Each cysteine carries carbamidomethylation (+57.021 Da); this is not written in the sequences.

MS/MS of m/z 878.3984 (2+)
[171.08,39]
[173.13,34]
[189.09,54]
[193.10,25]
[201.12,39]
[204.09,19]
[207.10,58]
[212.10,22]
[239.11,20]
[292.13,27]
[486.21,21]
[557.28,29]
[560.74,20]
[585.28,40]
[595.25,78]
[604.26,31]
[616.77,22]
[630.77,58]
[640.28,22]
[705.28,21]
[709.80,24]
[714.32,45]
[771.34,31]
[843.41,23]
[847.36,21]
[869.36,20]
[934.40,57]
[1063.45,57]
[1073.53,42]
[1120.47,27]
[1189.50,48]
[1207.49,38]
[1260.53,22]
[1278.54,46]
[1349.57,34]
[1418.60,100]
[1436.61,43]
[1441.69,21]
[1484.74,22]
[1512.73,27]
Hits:
1. YQGHVEGYEGSAASIST	0.99
Molecular formula: C75H110N20O29 | Calculated mass: 1754.7748 Da | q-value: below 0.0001 | Neutral mass: 1754.782 Da | Stretches of unproven order: Y1-Q2, G3-H4, S16-T17
Fragment matches:
207.10: y2
292.13: b2
486.21: b4
585.28: b5
714.32: b6
771.34: b7
934.40: b8
1063.45: b9
1120.47: b10
560.74: b10(2+)
1207.49: b11
604.26: b11(2+)
1278.54: b12
1349.57: b13
1436.61: b14
189.09: y2-18
1189.50: b11-18
595.25: b11-18(2+)
1260.53: b12-18
630.77: b12-18(2+)
1418.60: b14-18
709.80: b14-18(2+)
557.28: a5
173.13: SI-28 internal
201.12: SI internal

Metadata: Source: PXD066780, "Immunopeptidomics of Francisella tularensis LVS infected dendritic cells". MHC-II (I-Ab) complexes were immunoprecipitated with Y-3P antibody, acid-eluted and cleaned by SCX and C18 solid-phase extraction. Bacterial pellets were lysed in SDC and digested with Lys-C/trypsin. Nano-LC C18 reversed phase with positive-mode HCD DDA on a Q Exactive. Enzyme field: none; sample not digested. Data were collected on Q Exactive.